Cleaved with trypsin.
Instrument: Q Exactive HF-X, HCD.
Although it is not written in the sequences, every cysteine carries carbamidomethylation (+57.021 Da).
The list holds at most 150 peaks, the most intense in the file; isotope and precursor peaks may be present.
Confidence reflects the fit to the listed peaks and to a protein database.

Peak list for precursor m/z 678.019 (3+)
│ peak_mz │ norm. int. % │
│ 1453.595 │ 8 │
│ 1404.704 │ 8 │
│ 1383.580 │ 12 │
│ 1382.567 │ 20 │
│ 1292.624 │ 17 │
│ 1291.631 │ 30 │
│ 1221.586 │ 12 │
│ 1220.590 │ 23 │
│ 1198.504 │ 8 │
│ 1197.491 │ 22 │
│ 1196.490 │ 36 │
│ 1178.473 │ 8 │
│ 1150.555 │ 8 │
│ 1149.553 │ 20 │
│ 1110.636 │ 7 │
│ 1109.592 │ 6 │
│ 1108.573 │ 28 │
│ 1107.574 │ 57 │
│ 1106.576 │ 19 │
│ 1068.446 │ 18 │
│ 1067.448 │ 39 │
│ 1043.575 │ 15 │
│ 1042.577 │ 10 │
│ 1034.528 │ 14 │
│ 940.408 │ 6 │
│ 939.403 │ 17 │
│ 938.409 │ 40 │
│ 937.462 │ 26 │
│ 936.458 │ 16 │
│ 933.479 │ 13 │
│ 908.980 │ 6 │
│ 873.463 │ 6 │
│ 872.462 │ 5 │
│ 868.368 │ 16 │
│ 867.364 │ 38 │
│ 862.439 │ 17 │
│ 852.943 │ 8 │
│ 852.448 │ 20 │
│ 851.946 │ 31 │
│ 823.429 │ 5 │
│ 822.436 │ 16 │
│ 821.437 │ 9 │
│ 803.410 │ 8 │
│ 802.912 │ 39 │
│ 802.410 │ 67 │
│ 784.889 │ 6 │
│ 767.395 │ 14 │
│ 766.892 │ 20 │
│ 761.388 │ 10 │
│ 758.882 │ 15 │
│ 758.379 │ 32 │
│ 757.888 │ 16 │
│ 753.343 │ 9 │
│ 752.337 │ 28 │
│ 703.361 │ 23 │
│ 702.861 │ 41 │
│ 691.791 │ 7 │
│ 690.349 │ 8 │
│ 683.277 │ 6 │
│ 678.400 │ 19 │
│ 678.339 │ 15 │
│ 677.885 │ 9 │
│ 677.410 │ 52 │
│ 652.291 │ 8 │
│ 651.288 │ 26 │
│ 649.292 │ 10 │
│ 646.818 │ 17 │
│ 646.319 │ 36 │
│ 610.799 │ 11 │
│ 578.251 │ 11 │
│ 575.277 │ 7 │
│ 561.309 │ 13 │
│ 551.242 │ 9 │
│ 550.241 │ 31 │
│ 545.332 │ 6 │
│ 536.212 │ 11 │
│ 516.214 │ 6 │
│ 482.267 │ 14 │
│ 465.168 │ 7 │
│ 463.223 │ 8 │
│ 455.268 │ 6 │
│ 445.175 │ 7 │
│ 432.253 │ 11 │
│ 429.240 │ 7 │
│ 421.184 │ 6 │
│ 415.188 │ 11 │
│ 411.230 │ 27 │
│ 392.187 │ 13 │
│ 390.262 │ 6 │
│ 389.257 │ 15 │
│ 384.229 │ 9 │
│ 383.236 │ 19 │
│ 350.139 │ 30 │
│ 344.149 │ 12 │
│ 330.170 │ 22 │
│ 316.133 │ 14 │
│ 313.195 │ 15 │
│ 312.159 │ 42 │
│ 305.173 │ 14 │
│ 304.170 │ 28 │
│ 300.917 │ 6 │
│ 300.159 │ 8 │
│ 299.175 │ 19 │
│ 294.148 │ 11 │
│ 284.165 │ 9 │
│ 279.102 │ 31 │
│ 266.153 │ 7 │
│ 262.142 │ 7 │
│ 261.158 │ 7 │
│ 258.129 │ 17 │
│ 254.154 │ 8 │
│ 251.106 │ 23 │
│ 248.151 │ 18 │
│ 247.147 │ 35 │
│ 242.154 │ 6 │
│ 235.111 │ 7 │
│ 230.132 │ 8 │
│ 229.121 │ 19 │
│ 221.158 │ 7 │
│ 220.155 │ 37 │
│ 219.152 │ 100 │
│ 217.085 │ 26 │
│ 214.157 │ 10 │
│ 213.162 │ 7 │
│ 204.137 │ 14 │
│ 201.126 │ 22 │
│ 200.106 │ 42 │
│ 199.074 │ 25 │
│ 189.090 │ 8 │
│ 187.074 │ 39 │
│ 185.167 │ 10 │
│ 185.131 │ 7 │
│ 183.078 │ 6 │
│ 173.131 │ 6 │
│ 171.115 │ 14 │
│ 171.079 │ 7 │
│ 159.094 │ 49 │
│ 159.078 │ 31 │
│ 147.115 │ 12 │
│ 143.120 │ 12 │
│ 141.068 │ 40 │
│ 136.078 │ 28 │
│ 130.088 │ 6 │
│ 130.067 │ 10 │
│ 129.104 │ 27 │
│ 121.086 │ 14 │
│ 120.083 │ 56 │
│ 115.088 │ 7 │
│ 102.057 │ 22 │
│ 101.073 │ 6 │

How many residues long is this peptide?
A total of 20 residues.

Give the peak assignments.
y1 +K (147.115), y2 +N (261.158), y3 +K (389.257), y5 +GD (561.309), y6 +E (690.349), y7 +A (761.388), y8 +T (862.439), y9 +A (933.479), y10 +T (1034.528), y11 +D (1149.553), y11++ (575.277), y12 +A (1220.590), y12++ (610.799), y13 +A (1291.631), y13++ (646.319), y14 +I (1404.704), y14++ (702.861), y15++ +Q (766.892), y16++ +A (802.410), y17++ +V (851.946), b2 +ES (217.085), b3 +I (330.170), b4 +V (429.240), y1-H2O (129.104), y1-NH3 (130.088), y15-H2O++ (757.888), y15-NH3++ (758.379), b2-H2O (199.074), b3-H2O (312.159), b4-H2O (411.230), b5-H2O (482.267), a1 (102.057), a2 (189.090), internal-VAQ (299.175), internal-AQIA (384.229), Imm-Q (101.073), y3 iso1 (390.262), y13++ iso1 (646.818), y14++ iso1 (703.361), y15-NH3++ iso1 (758.882), y15++ iso1 (767.395), y16++ iso1 (802.912), y16++ iso2 (803.410), y17++ iso1 (852.448), y17++ iso2 (852.943), y11 iso1 (1150.555), y12 iso1 (1221.586), y13 iso1 (1292.624)

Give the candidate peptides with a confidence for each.
ESIVAQIAADTATAEGDKNK
Confidence: 0.99

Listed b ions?
b2, b3 and b4.

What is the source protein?
Peptidoglycan DD-metalloendopeptidase family protein (RAK27_03145, A0AAW9JQR9, Carnobacterium maltaromaticum), residues 197 to 216.

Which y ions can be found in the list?
y1, y2, y3, y5, y6, y7, y8, y9, y10, y11, y12, y13, y14, y15, y16 and y17.